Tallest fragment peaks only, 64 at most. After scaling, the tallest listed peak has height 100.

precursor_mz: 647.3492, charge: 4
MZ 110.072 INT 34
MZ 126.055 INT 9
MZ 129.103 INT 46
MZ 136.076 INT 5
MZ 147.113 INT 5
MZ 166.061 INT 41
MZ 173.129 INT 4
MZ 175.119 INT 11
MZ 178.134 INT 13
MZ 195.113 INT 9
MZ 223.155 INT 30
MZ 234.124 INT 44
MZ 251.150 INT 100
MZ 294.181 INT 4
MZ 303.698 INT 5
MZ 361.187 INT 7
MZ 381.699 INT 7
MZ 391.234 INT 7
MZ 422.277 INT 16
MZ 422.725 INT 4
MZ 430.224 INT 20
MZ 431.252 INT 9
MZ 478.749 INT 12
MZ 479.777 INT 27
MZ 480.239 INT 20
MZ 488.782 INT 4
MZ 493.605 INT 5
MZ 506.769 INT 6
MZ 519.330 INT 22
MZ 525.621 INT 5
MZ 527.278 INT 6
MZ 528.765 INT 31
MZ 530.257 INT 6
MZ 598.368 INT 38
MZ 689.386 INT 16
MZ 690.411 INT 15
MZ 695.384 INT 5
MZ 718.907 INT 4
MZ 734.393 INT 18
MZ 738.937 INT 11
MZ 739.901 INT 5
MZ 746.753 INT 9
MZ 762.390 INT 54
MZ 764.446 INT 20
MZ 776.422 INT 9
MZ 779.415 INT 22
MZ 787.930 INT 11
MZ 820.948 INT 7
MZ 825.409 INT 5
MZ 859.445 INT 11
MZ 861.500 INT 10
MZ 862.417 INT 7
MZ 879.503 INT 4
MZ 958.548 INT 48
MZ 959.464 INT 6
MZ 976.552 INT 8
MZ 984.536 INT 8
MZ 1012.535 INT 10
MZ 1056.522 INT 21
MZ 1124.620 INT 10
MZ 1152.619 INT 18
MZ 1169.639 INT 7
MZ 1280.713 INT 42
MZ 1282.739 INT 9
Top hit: unknown

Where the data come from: Species: Homo sapiens. Sample details: material: cultured cells (cell line). MS used: Q Exactive HF.